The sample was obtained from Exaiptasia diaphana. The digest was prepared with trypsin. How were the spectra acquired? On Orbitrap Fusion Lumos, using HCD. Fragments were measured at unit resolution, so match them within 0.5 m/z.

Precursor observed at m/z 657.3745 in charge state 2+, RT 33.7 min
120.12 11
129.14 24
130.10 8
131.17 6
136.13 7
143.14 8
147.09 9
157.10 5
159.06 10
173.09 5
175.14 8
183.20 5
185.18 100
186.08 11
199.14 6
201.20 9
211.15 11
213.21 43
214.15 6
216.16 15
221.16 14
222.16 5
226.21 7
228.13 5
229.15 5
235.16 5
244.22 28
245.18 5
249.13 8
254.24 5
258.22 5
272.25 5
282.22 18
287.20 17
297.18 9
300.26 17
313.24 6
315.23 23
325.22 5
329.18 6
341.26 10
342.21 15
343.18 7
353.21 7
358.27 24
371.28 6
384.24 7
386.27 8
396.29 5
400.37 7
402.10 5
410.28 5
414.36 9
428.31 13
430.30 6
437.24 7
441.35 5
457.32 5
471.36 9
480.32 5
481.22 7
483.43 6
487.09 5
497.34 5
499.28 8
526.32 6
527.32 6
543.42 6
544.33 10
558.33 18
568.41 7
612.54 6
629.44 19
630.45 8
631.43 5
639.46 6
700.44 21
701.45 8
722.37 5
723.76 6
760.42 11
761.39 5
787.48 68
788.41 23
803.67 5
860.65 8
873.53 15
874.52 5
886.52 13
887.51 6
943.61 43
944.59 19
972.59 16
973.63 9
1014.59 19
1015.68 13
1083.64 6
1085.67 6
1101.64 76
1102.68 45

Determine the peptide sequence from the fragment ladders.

A precursor at m/z 657.3745 with charge 2+ means a neutral mass of 1312.734 Da.

y ions, from the C-terminus, starting at water plus a proton (19.018):
y1 147.09: +128.07 = K/Q
y2 244.22: +97.13 = P
y3 358.27: +114.05 = N
y4 471.36: +113.09 = L/I
y5 558.33: +86.97 = S
y6 629.44: +71.11 = A
y7 700.44: +71.00 = A
y8 787.48: +87.04 = S
y9 886.52: +99.04 = V
y10 943.61: +57.09 = G
y11 1014.59: +70.98 = A
y12 1101.64: +87.05 = S
Mass difference, last y ion to MH+: 212.10 = a gap that may be D + P, or L/I + V (this step gives no order)

Starting from a proton (1.007), the b series reads from the N-terminus:
b2 213.21: +212.20 = a gap that may be D + P, or L/I + V (this step gives no order)
b3 300.26: +87.05 = S
b4 371.28: +71.02 = A
b5 428.31: +57.03 = G

So far the sequence reads <gap 212.20>SAGVSAASLNP(K/Q), with masses in place of the unread parts. Any L could be I.

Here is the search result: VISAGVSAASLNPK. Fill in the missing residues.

212.20 = VI (calculated 212.152)
The whole peptide comes to 1312.735 Da, against 1312.734 measured.

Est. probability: 0.99
Fragment assignments: y1-H2O+ 129.14, y1+ 147.09, a2+ 185.18, b2+ 213.21, y2-H2O+ 226.21, y2+ 244.22, a3+ 272.25, b3-H2O+ 282.22, b3+ 300.26, y3-NH3+ 341.26, b4-H2O+ 353.21, y3+ 358.27, b4+ 371.28, a5+ 400.37, b5-H2O+ 410.28, b5+ 428.31, y4+ 471.36, y5+ 558.33, y6+ 629.44, y6+ isotope 630.45, y7+ 700.44, y7+ isotope 701.45, y8+ 787.48, y8+ isotope 788.41, y9+ 886.52, y9+ isotope 887.51, y10+ 943.61, y10+ isotope 944.59, y11+ 1014.59, y11+ isotope 1015.68, y12-H2O+ 1083.64, y12+ 1101.64, y12+ isotope 1102.68